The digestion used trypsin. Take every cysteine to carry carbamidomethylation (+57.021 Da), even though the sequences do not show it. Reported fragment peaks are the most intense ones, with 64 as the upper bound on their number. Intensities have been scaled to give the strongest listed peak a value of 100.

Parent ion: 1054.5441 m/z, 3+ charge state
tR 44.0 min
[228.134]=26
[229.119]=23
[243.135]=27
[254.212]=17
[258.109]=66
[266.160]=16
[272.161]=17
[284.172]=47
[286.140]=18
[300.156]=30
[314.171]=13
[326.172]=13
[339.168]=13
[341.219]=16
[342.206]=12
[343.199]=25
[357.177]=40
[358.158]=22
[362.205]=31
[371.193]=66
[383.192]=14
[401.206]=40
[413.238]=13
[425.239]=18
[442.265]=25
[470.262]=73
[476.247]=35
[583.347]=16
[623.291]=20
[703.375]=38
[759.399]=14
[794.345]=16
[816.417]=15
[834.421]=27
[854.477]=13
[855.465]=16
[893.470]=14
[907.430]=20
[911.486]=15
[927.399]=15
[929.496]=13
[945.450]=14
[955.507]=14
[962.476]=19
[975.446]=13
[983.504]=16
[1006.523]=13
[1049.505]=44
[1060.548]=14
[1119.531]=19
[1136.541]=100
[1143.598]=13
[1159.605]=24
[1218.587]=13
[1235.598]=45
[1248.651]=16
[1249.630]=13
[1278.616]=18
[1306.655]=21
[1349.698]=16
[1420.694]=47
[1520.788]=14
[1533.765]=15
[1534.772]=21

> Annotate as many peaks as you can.
mz,ion
362.21,y3
476.25,y4
703.38,y6
834.42,y7
962.48,y8
1049.51,y9
1136.54,y10
1235.60,y11
1306.66,y12
1420.69,y13
1533.77,y14
272.16,b3
401.21,b4
816.42,b8
929.50,b9
1060.55,b10
1159.61,b11
945.45,y8-17
1119.53,y10-17
1218.59,y11-17
383.19,b4-18
911.49,b9-18
314.17,int LAE
339.17,int EIN-18
341.22,int IVQ
357.18,int EIN
371.19,int QEI
470.26,int IVQE
1534.77,y14 isotope

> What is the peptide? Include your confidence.
SLAEINSTIMVIVQEINAVSSQMNLNSQK
Certainty: 99%

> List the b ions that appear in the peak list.
b3, b4, b8, b9, b10 and b11.

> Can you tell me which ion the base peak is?
The m/z 1136.541 peak is y10, meaning the last 10 residues (SSQMNLNSQK), charge 1+.